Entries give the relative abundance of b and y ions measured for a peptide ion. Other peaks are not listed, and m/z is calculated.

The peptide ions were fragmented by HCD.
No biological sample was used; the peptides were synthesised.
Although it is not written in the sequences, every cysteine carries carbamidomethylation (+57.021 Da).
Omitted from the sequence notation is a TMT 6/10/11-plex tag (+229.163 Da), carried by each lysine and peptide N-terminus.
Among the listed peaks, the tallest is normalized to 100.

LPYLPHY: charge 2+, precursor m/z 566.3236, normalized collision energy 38
319.140 : 35 <y2>
343.254 : 66 <b1>
416.193 : 32 <y3>
440.307 : 9 <b2>
475.787 : 3 <b6^2>
603.370 : 99 <b3>
716.454 : 100 <b4>
789.393 : 3 <y6>
813.507 : 1 <b5>

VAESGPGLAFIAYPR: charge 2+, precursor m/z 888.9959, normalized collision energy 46
175.119 : 77 <y1>
272.172 : 57 <y2>
329.239 : 99 <b1>
400.276 : 66 <b2>
435.235 : 14 <y3>
506.272 : 14 <y4>
529.318 : 72 <b3>
616.350 : 28 <b4>
619.356 : 9 <y5>
673.372 : 62 <b5>
766.425 : 11 <y6>
770.425 : 6 <b6>
827.446 : 100 <b7>
837.462 : 8 <y7>
940.530 : 32 <b8>
1011.567 : 37 <b9>
1104.620 : 7 <y10>
1158.636 : 11 <b10>
1161.641 : 8 <y11>
1248.674 : 12 <y12>
1448.753 : 8 <y14>

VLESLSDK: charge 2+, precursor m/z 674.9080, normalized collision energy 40
329.239 : 57 <b1>
376.276 : 100 <y1>
442.323 : 24 <b2>
491.303 : 12 <y2>
571.365 : 39 <b3>
578.335 : 23 <y3>
658.397 : 28 <b4>
691.419 : 8 <y4>
771.481 : 9 <b5>
778.451 : 21 <y5>
907.493 : 14 <y6>
973.540 : 16 <b7>
1020.577 : 23 <y7>

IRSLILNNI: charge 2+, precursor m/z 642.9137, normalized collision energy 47
132.102 : 26 <y1>
246.145 : 18 <y2>
343.254 : 62 <b1>
350.239 : 100 <b4^2>
406.781 : 87 <b5^2>
463.323 : 56 <b6^2>
499.355 : 36 <b2>
520.345 : 72 <b7^2>
577.366 : 10 <b8^2>
586.387 : 38 <b3>
699.471 : 82 <b4>
812.556 : 69 <b5>
925.640 : 38 <b6>
1039.682 : 28 <b7>

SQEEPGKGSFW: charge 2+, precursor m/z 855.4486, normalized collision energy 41
205.097 : 5 <y1>
317.202 : 55 <b1>
352.166 : 3 <y2>
445.261 : 56 <b2>
504.279 : 2 <y7^2>
574.303 : 100 <b3>
607.843 : 11 <b7^2>
636.353 : 9 <b8^2>
679.869 : 8 <b9^2>
703.346 : 93 <b4>
753.404 : 3 <b10^2>
800.399 : 9 <b5>
853.477 : 14 <y5>
857.420 : 11 <b6>
910.498 : 12 <y6>
1007.551 : 60 <y7>
1136.594 : 5 <y8>
1265.636 : 3 <y9>

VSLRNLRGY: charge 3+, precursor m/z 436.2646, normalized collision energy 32
182.081 : 28 <y1>
239.103 : 23 <y2>
329.239 : 35 <b1>
343.232 : 32 <b4^2>
395.204 : 14 <y3>
400.253 : 36 <b5^2>
416.271 : 100 <b2>
456.795 : 28 <b6^2>
489.778 : 21 <y8^2>
508.288 : 31 <y4>
529.355 : 37 <b3>
622.331 : 82 <y5>

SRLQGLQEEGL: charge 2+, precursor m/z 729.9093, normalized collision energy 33
132.102 : 7 <y1>
189.123 : 13 <y2>
317.202 : 23 <b1>
318.166 : 3 <y3>
386.237 : 3 <b5^2>
442.779 : 7 <b6^2>
447.209 : 3 <y4>
473.303 : 4 <b2>
506.809 : 26 <b7^2>
571.330 : 60 <b8^2>
575.267 : 3 <y5>
586.387 : 3 <b3>
635.851 : 100 <b9^2>
664.362 : 61 <b10^2>
714.446 : 6 <b4>
771.467 : 2 <b5>
884.552 : 5 <b6>
1012.610 : 7 <b7>
1141.653 : 5 <b8>
1270.695 : 2 <b9>
1327.717 : 1 <b10>

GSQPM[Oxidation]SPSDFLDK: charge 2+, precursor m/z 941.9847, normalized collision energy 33
287.192 : 8 <b1>
374.224 : 21 <b2>
376.276 : 100 <y1>
491.303 : 17 <y2>
502.282 : 82 <b3>
525.787 : 2 <y7^2>
569.303 : 1 <y8^2>
599.335 : 3 <b4>
604.387 : 8 <y3>
691.347 : 6 <y10^2>
746.370 : 6 <b5>
751.455 : 32 <y4>
833.402 : 7 <b6>
866.482 : 5 <y5>
953.514 : 3 <y6>
1050.567 : 24 <y7>
1132.514 : 7 <b9>
1137.599 : 8 <y8>
1381.687 : 6 <y10>
1507.694 : 4 <b12>

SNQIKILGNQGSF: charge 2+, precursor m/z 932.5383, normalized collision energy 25
253.118 : 3 <y2>
317.202 : 16 <b1>
431.245 : 9 <b2>
438.198 : 17 <y4>
552.241 : 9 <y5>
559.304 : 21 <b3>
571.869 : 54 <b6^2>
609.263 : 20 <y6>
628.411 : 94 <b7^2>
656.921 : 23 <b8^2>
672.388 : 27 <b4>
713.943 : 51 <b9^2>
722.347 : 20 <y7>
777.972 : 98 <b10^2>
806.483 : 78 <b11^2>
835.431 : 11 <y8>
849.999 : 100 <b12^2>
1029.646 : 22 <b5>
1142.730 : 23 <b6>
1192.689 : 15 <y9>
1255.814 : 21 <b7>
1312.835 : 7 <b8>

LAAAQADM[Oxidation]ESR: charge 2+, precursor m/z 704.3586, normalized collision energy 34
175.119 : 32 <y1>
262.151 : 48 <y2>
343.254 : 83 <b1>
391.194 : 8 <y3>
414.291 : 54 <b2>
485.328 : 47 <b3>
538.229 : 51 <y4>
556.366 : 37 <b4>
684.424 : 37 <b5>
724.293 : 7 <y6>
755.461 : 23 <b6>
870.488 : 100 <b7>
923.389 : 9 <y8>
994.426 : 13 <y9>
1065.463 : 21 <y10>
1146.566 : 7 <b9>
1233.598 : 6 <b10>

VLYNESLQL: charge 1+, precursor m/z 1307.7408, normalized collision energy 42
329.239 : 100 <b1>
442.323 : 50 <b2>
605.386 : 14 <b3>
719.429 : 12 <b4>
848.472 : 7 <b5>
935.504 : 2 <b6>

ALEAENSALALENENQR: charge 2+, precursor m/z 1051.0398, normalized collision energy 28
301.207 : 33 <b1>
414.291 : 33 <b2>
417.220 : 33 <y3>
543.334 : 100 <b3>
614.371 : 33 <b4>
660.306 : 67 <y5>
743.414 : 33 <b5>
902.433 : 33 <y7>
973.470 : 33 <y8>
1015.526 : 33 <b8>
1128.610 : 67 <b9>
1199.647 : 33 <b10>

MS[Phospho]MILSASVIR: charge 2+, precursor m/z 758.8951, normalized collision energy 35
175.119 : 100 <y1>
288.203 : 6 <y2>
361.211 : 68 <b1>
387.271 : 8 <y3>
474.303 : 9 <y4>
528.209 : 13 <b2>
545.341 : 11 <y5>
632.373 : 31 <y6>
659.250 : 6 <b3>
745.457 : 42 <y7>
772.334 : 24 <b4>
858.541 : 23 <y8>
885.418 : 12 <b5>
989.581 : 47 <y9>
1156.580 : 3 <y10>
1342.671 : 3 <b10>